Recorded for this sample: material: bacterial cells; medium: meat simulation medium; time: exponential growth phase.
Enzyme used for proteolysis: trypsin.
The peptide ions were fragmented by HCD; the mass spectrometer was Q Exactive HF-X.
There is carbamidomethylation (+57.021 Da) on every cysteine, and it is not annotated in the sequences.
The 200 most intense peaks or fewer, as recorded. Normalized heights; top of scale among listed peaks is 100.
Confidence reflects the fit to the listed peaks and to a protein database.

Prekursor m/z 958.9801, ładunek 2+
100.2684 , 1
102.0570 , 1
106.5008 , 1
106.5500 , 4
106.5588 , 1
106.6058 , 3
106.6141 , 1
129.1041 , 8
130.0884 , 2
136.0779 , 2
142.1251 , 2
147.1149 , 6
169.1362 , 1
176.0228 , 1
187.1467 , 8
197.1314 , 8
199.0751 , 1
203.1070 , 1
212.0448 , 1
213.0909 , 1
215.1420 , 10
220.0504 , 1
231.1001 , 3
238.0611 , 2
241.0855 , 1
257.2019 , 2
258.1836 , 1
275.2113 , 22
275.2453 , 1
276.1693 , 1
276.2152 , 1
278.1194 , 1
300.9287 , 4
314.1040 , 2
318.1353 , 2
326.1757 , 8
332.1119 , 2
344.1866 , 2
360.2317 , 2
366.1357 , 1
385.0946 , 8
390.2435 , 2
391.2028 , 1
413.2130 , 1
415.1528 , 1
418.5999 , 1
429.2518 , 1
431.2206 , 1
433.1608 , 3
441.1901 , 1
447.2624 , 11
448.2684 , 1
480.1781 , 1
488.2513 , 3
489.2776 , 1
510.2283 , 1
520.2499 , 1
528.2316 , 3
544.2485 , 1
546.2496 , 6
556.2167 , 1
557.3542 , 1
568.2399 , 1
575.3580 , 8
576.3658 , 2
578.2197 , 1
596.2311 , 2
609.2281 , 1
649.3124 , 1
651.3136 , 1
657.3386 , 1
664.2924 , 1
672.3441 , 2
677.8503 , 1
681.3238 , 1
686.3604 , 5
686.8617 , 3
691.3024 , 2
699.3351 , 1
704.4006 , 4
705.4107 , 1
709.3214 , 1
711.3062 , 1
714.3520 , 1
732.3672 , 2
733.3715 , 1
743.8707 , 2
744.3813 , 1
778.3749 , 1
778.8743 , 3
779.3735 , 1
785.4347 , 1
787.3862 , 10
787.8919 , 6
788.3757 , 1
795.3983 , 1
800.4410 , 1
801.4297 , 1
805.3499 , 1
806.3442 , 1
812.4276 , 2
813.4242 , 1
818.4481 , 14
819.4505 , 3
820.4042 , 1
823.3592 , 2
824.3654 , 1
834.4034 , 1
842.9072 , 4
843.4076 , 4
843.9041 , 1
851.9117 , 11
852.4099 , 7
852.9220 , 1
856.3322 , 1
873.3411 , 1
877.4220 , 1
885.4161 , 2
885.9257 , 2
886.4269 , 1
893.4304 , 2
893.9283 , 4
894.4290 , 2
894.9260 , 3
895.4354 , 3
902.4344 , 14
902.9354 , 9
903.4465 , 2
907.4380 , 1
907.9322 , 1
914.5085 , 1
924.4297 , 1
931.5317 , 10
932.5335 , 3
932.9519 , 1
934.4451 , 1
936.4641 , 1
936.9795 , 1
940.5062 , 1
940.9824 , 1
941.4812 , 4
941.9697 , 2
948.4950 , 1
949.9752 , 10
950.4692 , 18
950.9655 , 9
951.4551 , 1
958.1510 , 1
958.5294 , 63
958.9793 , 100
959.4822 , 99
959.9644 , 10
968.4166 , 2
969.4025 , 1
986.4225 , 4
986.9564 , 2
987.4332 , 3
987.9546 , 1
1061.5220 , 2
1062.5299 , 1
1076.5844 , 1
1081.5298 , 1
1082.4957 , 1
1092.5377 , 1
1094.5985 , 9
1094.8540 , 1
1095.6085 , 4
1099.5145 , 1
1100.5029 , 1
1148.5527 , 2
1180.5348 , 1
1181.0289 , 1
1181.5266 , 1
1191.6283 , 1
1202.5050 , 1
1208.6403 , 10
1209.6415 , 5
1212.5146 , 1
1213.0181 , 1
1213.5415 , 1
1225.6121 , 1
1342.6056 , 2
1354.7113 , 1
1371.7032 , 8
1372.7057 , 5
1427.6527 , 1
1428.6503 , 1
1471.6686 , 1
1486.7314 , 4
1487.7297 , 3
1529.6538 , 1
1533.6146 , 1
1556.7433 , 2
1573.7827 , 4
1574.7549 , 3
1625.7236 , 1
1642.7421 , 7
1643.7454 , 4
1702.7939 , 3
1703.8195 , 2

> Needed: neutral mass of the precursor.
With 1.00728 as the proton mass, (m/z − 1.00728) × 2 = 1915.946 Da.

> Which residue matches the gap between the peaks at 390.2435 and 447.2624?
A residue mass of 57.0215, that of glycine (G), matches the observed gap of 57.0189.

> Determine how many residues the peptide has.
16 residues in total.

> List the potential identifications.
  ITESDYNYINEKGDKK, firm

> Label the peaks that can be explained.
102.0570 (imm. E), 129.1041 (y1-H2O), 130.0884 (y1-NH3), 136.0779 (imm. Y), 147.1149 (y1), 187.1467 (a2), 197.1314 (b2-H2O), 203.1070 (internal TE-CO), 213.0909 (internal TE-H2O), 215.1420 (b2), 231.1001 (internal TE), 257.2019 (y2-H2O), 258.1836 (y2-NH3), 275.2113 (y2), 276.2152 (y2 13C), 278.1194 (internal YN), 314.1040 (internal ESD-H2O), 318.1353 (internal TES), 326.1757 (b3-H2O), 332.1119 (internal ESD), 344.1866 (b3), 366.1357 (internal SDY), 390.2435 (y3), 391.2028 (internal NYI), 413.2130 (b4-H2O), 429.2518 (y4-H2O), 431.2206 (b4), 433.1608 (internal TESD), 447.2624 (y4), 448.2684 (y4 13C), 480.1781 (internal SDYN), 520.2499 (internal YINE), 528.2316 (b5-H2O), 546.2496 (b5), 557.3542 (y5-H2O), 575.3580 (y5), 576.3658 (y5 13C), 677.8503 (y11-NH3++), 686.3604 (y11++), 686.8617 (y11++ 13C), 691.3024 (b6-H2O), 704.4006 (y6), 743.8707 (y12++), 778.3749 (y13-H2O++), 778.8743 (y13-NH3++), 779.3735 (y13-NH3++ 13C), 787.3862 (y13++), 787.8919 (y13++ 13C), 800.4410 (y7-H2O), 805.3499 (b7-H2O), 818.4481 (y7), 819.4505 (y7 13C), 823.3592 (b7), 824.3654 (b7 13C), 842.9072 (y14-H2O++), 843.4076 (y14-H2O++ 13C), 843.9041 (y14-H2O++ 13C2), 851.9117 (y14++), 852.4099 (y14++ 13C), 885.9257 (b15++), 886.4269 (b15++ 13C), 893.4304 (y15-H2O++), 893.9283 (y15-NH3++), 894.4290 (y15-NH3++ 13C), 894.9260 (y15-NH3++ 13C2), 895.4354 (y15-NH3++ 13C3), 902.4344 (y15++), 902.9354 (y15++ 13C), 914.5085 (y8-NH3), 931.5317 (y8), 932.5335 (y8 13C), 949.9752 (parent-H2O++), 950.4692 (parent-NH3++), 950.9655 (parent-NH3++ 13C), 958.9793 (parent++), 959.4822 (parent++ 13C), 968.4166 (b8-H2O), 969.4025 (b8-NH3), 986.4225 (b8), 987.4332 (b8 13C), 1076.5844 (y9-H2O), 1094.5985 (y9), 1095.6085 (y9 13C), 1099.5145 (b9), 1191.6283 (y10-NH3), 1208.6403 (y10), 1209.6415 (y10 13C), 1213.5415 (b10), 1342.6056 (b11), 1371.7032 (y11), 1372.7057 (y11 13C), 1486.7314 (y12), 1487.7297 (y12 13C), 1556.7433 (y13-NH3), 1573.7827 (y13), 1625.7236 (b14-NH3), 1642.7421 (b14), 1643.7454 (b14 13C)

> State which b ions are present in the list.
b2, b3, b4, b5, b7, b8, b9, b10, b11, b14 and b15.